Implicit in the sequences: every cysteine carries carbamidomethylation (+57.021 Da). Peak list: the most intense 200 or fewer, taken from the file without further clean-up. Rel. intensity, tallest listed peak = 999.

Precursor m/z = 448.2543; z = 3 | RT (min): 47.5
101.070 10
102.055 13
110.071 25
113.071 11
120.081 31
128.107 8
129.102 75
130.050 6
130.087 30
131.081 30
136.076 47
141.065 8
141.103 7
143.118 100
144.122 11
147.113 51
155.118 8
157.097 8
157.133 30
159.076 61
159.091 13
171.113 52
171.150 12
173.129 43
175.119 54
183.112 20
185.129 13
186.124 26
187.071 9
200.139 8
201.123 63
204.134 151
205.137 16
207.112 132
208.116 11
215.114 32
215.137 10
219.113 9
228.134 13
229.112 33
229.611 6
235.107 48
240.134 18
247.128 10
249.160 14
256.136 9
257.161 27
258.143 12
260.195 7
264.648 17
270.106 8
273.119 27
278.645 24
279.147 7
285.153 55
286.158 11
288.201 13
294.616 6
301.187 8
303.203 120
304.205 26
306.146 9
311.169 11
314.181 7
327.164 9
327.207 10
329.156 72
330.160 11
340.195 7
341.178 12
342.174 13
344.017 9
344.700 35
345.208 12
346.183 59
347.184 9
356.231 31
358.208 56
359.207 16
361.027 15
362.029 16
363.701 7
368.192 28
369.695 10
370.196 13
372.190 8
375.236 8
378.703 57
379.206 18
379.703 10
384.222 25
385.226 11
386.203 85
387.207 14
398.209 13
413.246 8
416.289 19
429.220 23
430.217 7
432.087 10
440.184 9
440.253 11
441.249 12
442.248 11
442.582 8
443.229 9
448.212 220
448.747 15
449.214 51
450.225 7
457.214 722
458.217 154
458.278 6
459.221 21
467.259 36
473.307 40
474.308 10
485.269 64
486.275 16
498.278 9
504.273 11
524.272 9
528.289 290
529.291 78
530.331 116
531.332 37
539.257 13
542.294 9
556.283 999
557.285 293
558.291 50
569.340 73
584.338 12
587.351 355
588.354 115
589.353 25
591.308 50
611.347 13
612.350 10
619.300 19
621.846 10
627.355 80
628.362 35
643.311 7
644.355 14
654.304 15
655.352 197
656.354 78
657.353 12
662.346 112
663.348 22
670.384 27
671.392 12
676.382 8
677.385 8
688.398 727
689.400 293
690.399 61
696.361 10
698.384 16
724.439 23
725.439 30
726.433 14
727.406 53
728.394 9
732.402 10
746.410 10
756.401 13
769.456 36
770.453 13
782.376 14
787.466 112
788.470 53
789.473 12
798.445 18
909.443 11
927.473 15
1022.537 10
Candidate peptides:
1. RGDQVVTGGGLVGK (high)
Modified residues: none; Formula: C56H99N19O19; Calculated monoisotopic mass: 1341.7365 Da; Precursor mass error: +3.4 ppm; Explained intensity: 74%
Matched peaks: 101.070 Q immonium, 129.102 y(1)-H2O, 130.087 y(1)-NH3, 131.081 int TG-CO, 141.065 int TG-H2O, 143.118 int GL-CO, 144.122 int GL-CO 13C, 147.113 y(1), 157.097 int VG, 159.076 int TG, 171.113 int GL, 173.129 int VT-CO, 183.112 int VT-H2O, 186.124 y(2)-H2O, 200.139 int QV-CO, 201.123 int VT, 204.134 y(2), 205.137 y(2) 13C, 228.134 int QV, 229.112 b(4)^2, 229.611 b(4)^2 13C, 240.134 int VTG-H2O, 258.143 int VTG, 273.119 int TGGG, 278.645 b(5)^2, 279.147 b(5)^2 13C, 285.153 int GGGL, 286.158 int GGGL 13C, 303.203 y(3), 304.205 y(3) 13C, 329.156 b(3), 330.160 b(3) 13C, 344.700 y(8)^2, 369.695 b(7)-H2O^2, 378.703 b(7)^2, 379.206 b(7)^2 13C, 398.209 b(8)-H2O^2, 416.289 y(4), 429.220 a(4), 440.184 b(4)-NH3, 457.214 b(4), 458.217 b(4) 13C, 459.221 b(4) 13C2, 473.307 y(5), 474.308 y(5) 13C, 528.289 a(5), 529.291 a(5) 13C, 530.331 y(6), 531.332 y(6) 13C, 539.257 b(5)-NH3, 556.283 b(5), 557.285 b(5) 13C, 558.291 b(5) 13C2, 587.351 y(7), 588.354 y(7) 13C, 589.353 y(7) 13C2, 627.355 a(6), 628.362 a(6) 13C, 655.352 b(6), 656.354 b(6) 13C, 657.353 b(6) 13C2, 670.384 y(8)-H2O, 671.392 y(8)-H2O 13C, 688.398 y(8), 689.400 y(8) 13C, 690.399 y(8) 13C2, 756.401 b(7), 769.456 y(9)-H2O, 770.453 y(9)-H2O 13C, 787.466 y(9), 788.470 y(9) 13C, 789.473 y(9) 13C2, 909.443 b(10)-H2O, 927.473 b(10), 1022.537 b(11)-H2O
Probable co-eluting peptide: SFASEVTR (2+, m/z 448.73): 175.119 y(1), 235.107 b(2), 306.146 b(3), 375.236 y(3), 591.308 y(5), 662.346 y(6)

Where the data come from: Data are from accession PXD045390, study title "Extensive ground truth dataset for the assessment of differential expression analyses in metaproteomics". The digest was prepared with trypsin. MS instrument: Orbitrap Exploris 480 | fragmentation: HCD.